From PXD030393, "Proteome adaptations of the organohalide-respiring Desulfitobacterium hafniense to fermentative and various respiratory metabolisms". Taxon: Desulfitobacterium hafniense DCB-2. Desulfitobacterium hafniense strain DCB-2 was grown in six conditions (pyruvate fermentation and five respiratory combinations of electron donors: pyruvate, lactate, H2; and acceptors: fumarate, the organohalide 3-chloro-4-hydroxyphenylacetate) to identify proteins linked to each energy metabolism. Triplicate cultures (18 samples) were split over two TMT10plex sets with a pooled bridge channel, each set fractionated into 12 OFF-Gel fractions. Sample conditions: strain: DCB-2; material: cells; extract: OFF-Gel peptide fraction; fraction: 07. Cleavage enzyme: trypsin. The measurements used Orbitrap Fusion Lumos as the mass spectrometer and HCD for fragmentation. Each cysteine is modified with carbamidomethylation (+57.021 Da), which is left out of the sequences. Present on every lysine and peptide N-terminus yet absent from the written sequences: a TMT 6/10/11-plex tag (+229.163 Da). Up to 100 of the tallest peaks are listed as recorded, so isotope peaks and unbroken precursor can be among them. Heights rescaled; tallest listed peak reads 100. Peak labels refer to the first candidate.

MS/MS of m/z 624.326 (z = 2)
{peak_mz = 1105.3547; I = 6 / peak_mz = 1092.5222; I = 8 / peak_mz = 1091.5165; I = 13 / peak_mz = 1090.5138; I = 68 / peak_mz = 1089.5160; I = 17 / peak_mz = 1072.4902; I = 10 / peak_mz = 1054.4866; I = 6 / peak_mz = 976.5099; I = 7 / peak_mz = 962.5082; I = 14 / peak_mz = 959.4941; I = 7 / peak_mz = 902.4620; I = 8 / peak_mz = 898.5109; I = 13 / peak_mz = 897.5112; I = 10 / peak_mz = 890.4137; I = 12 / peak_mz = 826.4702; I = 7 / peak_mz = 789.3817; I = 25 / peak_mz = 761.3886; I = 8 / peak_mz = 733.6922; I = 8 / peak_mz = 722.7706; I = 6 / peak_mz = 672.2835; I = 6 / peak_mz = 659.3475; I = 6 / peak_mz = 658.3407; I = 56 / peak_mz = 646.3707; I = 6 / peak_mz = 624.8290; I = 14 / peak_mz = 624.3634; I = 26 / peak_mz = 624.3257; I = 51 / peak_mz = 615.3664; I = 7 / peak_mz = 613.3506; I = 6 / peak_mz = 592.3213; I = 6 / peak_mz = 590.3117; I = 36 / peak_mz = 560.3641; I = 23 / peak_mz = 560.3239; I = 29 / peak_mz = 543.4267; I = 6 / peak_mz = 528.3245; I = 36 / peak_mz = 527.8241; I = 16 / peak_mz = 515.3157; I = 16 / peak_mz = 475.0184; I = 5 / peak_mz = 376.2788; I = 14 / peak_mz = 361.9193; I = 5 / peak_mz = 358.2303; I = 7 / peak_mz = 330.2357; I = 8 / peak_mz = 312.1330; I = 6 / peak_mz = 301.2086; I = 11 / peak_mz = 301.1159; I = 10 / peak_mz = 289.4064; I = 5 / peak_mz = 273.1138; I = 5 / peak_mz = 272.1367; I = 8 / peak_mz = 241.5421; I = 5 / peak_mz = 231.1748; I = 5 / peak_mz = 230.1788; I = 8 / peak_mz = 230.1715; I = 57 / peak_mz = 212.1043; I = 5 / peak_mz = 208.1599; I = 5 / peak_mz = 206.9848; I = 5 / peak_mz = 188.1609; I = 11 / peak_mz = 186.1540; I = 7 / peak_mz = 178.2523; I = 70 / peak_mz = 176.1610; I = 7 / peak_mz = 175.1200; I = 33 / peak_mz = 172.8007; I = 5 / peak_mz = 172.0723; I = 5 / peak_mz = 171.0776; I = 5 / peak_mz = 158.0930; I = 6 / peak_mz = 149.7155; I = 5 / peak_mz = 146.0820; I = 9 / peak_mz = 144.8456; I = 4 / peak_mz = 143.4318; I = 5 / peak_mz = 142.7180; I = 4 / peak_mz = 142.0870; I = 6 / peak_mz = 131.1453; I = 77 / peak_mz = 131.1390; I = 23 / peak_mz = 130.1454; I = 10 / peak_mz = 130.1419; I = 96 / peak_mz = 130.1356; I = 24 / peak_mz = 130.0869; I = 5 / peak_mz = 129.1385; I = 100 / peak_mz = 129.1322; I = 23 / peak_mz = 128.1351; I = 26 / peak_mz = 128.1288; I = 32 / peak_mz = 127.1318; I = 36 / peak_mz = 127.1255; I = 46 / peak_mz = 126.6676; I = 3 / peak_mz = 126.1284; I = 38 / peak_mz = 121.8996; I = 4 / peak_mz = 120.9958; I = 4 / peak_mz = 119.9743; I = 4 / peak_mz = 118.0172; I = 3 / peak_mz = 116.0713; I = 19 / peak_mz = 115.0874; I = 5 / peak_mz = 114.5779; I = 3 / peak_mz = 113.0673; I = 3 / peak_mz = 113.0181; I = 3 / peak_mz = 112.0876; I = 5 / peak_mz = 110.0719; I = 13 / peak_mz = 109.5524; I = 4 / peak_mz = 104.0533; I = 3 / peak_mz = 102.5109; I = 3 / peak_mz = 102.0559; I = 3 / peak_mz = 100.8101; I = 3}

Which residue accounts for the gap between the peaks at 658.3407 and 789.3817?
A gap of 131.0410 fits methionine (M), residue mass 131.0405.

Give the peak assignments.
175.12 (y1 +R) | 590.31 (y5) | 890.41 (y8 +GQD) | 358.23 (b1 +Q) | 658.34 (b4 +GQD) | 789.38 (b5 +M) | 902.46 (b6 +I) | 959.49 (b7 +G) | 158.09 (y1-NH3) | 272.14 (y2-NH3) | 330.24 (a1) | 515.32 (a3) | 761.39 (a5) | 624.33 (precursor++) | 301.12 (int. GQD) | 104.05 (M immonium) | 112.09 (R-NH3 immonium) | 230.17 (tag ion) | 126.13 (reporter ion) | 127.13 (reporter ion) | 127.13 (reporter ion) | 128.13 (reporter ion) | 128.14 (reporter ion) | 129.13 (reporter ion) | 129.14 (reporter ion) | 130.14 (reporter ion) | 130.14 (reporter ion) | 130.15 (reporter ion) | 131.14 (reporter ion) | 131.15 (reporter ion) | 231.17 (tag ion isotope) | 624.83 (precursor++ isotope) | 659.35 (b4 isotope)

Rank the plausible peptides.
- QGQDMIGNR | fairly confident, 95%

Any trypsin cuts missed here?
Count: 0.